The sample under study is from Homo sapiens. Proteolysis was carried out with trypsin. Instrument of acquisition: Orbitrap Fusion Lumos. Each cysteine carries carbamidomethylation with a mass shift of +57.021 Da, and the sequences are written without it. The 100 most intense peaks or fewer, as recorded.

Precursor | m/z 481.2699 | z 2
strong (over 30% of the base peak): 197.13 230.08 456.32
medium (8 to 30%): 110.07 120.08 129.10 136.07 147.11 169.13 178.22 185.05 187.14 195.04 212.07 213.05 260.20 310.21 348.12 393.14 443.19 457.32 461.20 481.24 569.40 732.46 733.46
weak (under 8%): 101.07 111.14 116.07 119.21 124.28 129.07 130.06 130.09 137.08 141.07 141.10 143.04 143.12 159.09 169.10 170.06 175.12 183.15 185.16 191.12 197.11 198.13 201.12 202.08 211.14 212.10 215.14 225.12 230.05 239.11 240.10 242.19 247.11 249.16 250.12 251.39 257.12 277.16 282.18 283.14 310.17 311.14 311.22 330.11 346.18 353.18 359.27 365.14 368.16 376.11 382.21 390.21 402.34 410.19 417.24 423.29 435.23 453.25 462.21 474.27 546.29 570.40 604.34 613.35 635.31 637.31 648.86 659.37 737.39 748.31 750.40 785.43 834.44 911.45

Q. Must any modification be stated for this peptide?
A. No modifications to list.

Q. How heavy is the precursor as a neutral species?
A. 960.525 Da, the result of (m/z minus 1.00728) times 2.

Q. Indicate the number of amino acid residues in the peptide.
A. Residues: 8.

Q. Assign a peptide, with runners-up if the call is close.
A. DNYIPVIK, probability 0.99

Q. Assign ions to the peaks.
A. 456.32 y4 | 230.08 b2 | 197.13 PV internal | 136.07 Imm-Y | 260.20 y2 | 569.40 y5 | 732.46 y6 | 457.32 y4 isotope | 310.21 IPV internal | 129.10 y1-H2O | 147.11 y1 | 213.05 b2-NH3 | 169.13 PV-CO internal | 212.07 b2-H2O | 393.14 b3 | 733.46 y6 isotope | 202.08 a2 | 130.09 y1-NH3 | 249.16 YI-CO internal | 211.14 IP internal | 570.40 y5 isotope | 242.19 y2-H2O | 423.29 IPVI internal | 183.15 IP-CO internal | 359.27 y3 | 198.13 PV internal isotope | 311.22 IPV internal isotope | 277.16 YI internal | 137.08 Imm-Y isotope | 365.14 a3 | 376.11 b3-NH3